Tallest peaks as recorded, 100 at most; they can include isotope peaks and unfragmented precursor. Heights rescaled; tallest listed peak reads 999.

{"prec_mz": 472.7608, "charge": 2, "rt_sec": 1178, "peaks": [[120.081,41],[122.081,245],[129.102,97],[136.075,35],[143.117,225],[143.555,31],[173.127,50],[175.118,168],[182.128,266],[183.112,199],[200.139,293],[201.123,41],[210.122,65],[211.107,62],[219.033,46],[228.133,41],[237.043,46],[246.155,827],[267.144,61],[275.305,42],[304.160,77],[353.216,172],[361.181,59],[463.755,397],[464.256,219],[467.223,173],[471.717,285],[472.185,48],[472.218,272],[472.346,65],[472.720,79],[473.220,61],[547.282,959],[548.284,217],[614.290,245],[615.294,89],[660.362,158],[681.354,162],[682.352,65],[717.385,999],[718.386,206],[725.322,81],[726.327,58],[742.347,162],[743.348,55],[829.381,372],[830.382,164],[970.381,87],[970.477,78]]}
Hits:
  QVGISVDAR (confidence 0.99)
Modifications: none
Calculated monoisotopic mass: 943.5087 Da
Precursor error: -1.7 ppm
Share of listed intensity explained: 59%
Bonds covered: 6 of 8
Protein: Ribosomal protein L13 (SS50377_18978, V6LAZ2)
Residues: 94-102
Measured neutral mass: 943.507 Da
Order not shown by the fragments: Q1-V2, S5-V6
Fragment ions: 717.385 y7+, 547.282 y5+, 246.155 y2+, 463.755 parent-H2O++, 200.139 a2+, 464.256 parent-H2O++ isotope, 548.284 y5+ isotope, 718.386 y7+ isotope, 183.112 int(IS-H2O), 175.118 y1+, 681.354 b7-H2O+, 660.362 y6+, 682.352 b7-H2O+ isotope, 210.122 b2-H2O+, 211.107 b2-NH3+, 267.144 b3-H2O+, 361.181 y3+, 173.127 int(IS-CO), 201.123 int(IS), 228.133 b2+

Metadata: Biological source: Spironucleus salmonicida. The sample: extract: native anti-HA co-immunoprecipitation eluate. Digest: trypsin. Data acquired on Orbitrap Fusion Lumos.